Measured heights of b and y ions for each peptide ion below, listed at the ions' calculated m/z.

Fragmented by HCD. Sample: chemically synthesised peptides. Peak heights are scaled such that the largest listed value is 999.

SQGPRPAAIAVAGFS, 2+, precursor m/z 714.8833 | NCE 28
475.264 (I=999) (b10++)
524.799 (I=565) (b11++)
949.521 (I=498) (b10)
1048.590 (I=384) (b11)
1176.648 (I=360) (b13)
588.828 (I=352) (b13++)
560.317 (I=332) (b12++)
253.118 (I=285) (y2)
1119.627 (I=231) (b12)
439.746 (I=206) (b9++)
878.484 (I=171) (b9)
381.177 (I=146) (y4)
765.400 (I=71) (b8)
526.273 (I=69) (b5)
310.140 (I=65) (y3)
480.245 (I=46) (y5)
662.362 (I=43) (b14++)
216.098 (I=32) (b2)
694.363 (I=19) (b7)
1213.669 (I=19) (y13)
106.050 (I=14) (y1)
383.204 (I=14) (b8++)
623.326 (I=12) (b6)
664.366 (I=10) (y7)
607.338 (I=9) (y13++)
273.119 (I=7) (b3)

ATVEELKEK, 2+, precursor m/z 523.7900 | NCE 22
437.748 (I=999) (y7++)
775.420 (I=605) (y6)
874.488 (I=468) (y7)
488.271 (I=429) (y8++)
173.092 (I=358) (b2)
646.377 (I=248) (y5)
517.334 (I=164) (y4)
900.467 (I=135) (b8)
147.113 (I=119) (y1)
276.155 (I=101) (y2)
404.250 (I=90) (y3)
401.203 (I=88) (b4)
530.246 (I=80) (b5)
643.330 (I=67) (b6)
771.425 (I=39) (b7)
272.160 (I=37) (b3)
388.213 (I=22) (y6++)
975.536 (I=14) (y8)

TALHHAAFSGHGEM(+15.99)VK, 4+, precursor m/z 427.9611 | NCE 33
475.223 (I=999) (y13+++)
643.801 (I=899) (y12++)
579.281 (I=851) (y5)
173.092 (I=605) (b2)
575.271 (I=553) (y11++)
358.673 (I=511) (y6++)
147.113 (I=490) (y1)
429.536 (I=406) (y12+++)
430.700 (I=371) (y8++)
504.234 (I=323) (y9++)
536.596 (I=262) (y15+++)
539.753 (I=250) (y10++)
860.393 (I=234) (y8)
512.917 (I=230) (y14+++)
387.184 (I=205) (y7++)
716.340 (I=188) (y6)
773.361 (I=178) (y7)
1078.499 (I=158) (y10)
246.181 (I=150) (y2)
393.217 (I=125) (y3)
560.294 (I=110) (b5)
316.169 (I=108) (b6++)
1007.461 (I=104) (y9)
423.235 (I=90) (b4)
712.330 (I=82) (y13++)
351.688 (I=81) (b7++)
439.543 (I=81) (b13+++)
280.651 (I=72) (b5++)
1149.536 (I=67) (y11)
702.368 (I=48) (b7)
522.259 (I=40) (y4)
290.144 (I=34) (y5++)
497.249 (I=30) (b10++)
396.528 (I=29) (b12+++)

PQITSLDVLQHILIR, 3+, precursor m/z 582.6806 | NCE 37
226.119 (I=999) (b2)
651.430 (I=755) (y5)
779.489 (I=692) (y6)
892.573 (I=517) (y7)
514.371 (I=399) (y4)
1106.668 (I=313) (y9)
401.287 (I=292) (y3)
175.119 (I=291) (y1)
755.393 (I=220) (b7)
991.641 (I=189) (y8)
339.203 (I=169) (b3)
326.219 (I=154) (y5++)
496.324 (I=123) (y8++)
1306.784 (I=115) (y11)
704.420 (I=114) (y12++)
288.203 (I=110) (y2)
1407.832 (I=108) (y12)
446.790 (I=92) (y7++)
1219.752 (I=89) (y10)
653.896 (I=87) (y11++)
553.838 (I=77) (y9++)
610.380 (I=74) (y10++)
440.250 (I=62) (b4)
760.962 (I=55) (y13++)
854.462 (I=39) (b8)
527.282 (I=39) (b5)

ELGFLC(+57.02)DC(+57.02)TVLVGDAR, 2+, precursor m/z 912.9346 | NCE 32
1265.561 (I=999) (y11)
246.156 (I=764) (y2)
1105.531 (I=559) (y10)
1378.645 (I=523) (y12)
418.204 (I=440) (y4)
630.357 (I=393) (y6)
990.504 (I=361) (y9)
517.273 (I=296) (y5)
300.155 (I=222) (b3)
830.473 (I=189) (y8)
729.425 (I=161) (y7)
1582.735 (I=138) (y14)
175.119 (I=100) (y1)
243.134 (I=89) (b2)
447.224 (I=85) (b4)
361.183 (I=30) (y3)
633.284 (I=20) (y11++)

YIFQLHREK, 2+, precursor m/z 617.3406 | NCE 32
957.526 (I=999) (y7)
479.267 (I=739) (y7++)
682.399 (I=539) (y5)
569.315 (I=507) (y4)
277.155 (I=484) (b2)
958.526 (I=450) (b7)
810.458 (I=361) (y6)
479.767 (I=317) (b7++)
432.257 (I=251) (y3)
535.809 (I=250) (y8++)
147.113 (I=138) (y1)
552.282 (I=121) (b4)
665.366 (I=88) (b5)
405.733 (I=80) (y6++)
424.223 (I=69) (b3)
802.425 (I=51) (b6)
544.288 (I=48) (b8++)
1070.611 (I=28) (y8)
341.703 (I=23) (y5++)